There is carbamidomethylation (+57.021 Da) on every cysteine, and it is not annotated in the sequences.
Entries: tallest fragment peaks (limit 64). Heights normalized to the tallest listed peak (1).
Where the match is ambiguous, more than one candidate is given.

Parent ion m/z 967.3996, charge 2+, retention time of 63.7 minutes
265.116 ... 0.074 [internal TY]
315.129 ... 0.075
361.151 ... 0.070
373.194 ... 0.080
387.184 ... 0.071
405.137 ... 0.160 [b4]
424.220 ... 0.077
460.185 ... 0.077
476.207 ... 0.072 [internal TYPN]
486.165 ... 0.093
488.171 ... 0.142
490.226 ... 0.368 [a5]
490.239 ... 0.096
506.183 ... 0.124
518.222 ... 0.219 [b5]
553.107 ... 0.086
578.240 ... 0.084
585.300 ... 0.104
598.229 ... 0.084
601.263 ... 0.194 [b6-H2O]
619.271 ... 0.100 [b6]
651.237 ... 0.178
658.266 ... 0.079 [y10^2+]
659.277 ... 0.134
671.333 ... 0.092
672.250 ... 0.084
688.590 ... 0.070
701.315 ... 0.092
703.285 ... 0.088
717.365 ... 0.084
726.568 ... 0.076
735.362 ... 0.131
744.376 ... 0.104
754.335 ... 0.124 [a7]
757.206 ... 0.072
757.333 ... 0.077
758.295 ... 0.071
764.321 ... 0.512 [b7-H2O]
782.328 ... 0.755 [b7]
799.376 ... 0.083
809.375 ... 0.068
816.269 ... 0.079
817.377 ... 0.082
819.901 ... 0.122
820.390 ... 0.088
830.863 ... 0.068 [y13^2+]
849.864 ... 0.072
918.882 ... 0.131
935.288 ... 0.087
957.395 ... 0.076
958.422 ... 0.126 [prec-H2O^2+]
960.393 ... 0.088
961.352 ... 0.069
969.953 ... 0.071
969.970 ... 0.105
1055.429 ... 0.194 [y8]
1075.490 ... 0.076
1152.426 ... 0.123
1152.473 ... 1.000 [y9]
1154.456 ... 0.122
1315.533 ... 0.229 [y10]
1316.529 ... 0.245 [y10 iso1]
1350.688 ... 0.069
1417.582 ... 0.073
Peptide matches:
* GTDMITYPNECTLCMK 90%
Mods: only the fixed ones
Calculated mass: 1932.8090 Da
Share of listed intensity explained: 51%
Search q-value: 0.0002
Measured neutral mass: 1932.785 Da
Cleavage: one end was not made by the enzyme
Order taken from the database: G1-D3, N9-K16

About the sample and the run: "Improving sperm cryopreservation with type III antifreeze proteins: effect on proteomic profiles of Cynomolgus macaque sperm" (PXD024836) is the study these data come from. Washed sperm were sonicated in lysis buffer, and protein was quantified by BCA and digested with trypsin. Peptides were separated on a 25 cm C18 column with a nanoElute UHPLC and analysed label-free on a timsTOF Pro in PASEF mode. Recorded for this sample: organism: Macaca fascicularis; material: sperm. The sample was digested using trypsin. Spectrometer: timsTOF Pro.